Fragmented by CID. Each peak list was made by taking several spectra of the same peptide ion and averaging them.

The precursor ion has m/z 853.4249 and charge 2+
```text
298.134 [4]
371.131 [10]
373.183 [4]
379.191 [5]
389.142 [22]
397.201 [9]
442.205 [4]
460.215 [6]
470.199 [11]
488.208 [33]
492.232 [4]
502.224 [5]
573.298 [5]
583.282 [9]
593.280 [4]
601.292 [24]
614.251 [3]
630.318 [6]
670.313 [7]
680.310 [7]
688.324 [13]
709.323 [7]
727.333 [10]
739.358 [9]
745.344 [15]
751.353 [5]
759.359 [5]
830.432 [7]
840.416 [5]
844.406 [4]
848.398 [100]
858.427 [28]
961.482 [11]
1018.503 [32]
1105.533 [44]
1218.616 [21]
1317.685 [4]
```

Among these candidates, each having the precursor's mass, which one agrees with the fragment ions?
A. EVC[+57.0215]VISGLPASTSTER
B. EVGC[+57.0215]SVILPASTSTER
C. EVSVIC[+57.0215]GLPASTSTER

A = EVC[+57.0215]VISGLPASTSTER. Totals of matched b and y ions: 17 for A, 9 for B and 11 for C.

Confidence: 99%
Identified fragments:
  848.398 y8
  1105.533 y11
  488.208 b4
  1018.503 y10
  858.427 b8
  601.292 b5
  389.142 b3
  1218.616 y12
  745.344 b7
  688.324 b6
  961.482 y9
  470.199 b4-H2O
  727.333 b7-H2O
  371.131 b3-H2O
  583.282 b5-H2O
  739.358 y14++
  670.313 b6-H2O
  830.432 a8
  680.310 y6
  460.215 a4
  751.353 y7
  840.416 b8-H2O
  573.298 a5
  1317.685 y13
  593.280 y5
  373.183 int C[+57.0215]VI
  492.232 y4
  844.406 precursor-H2O++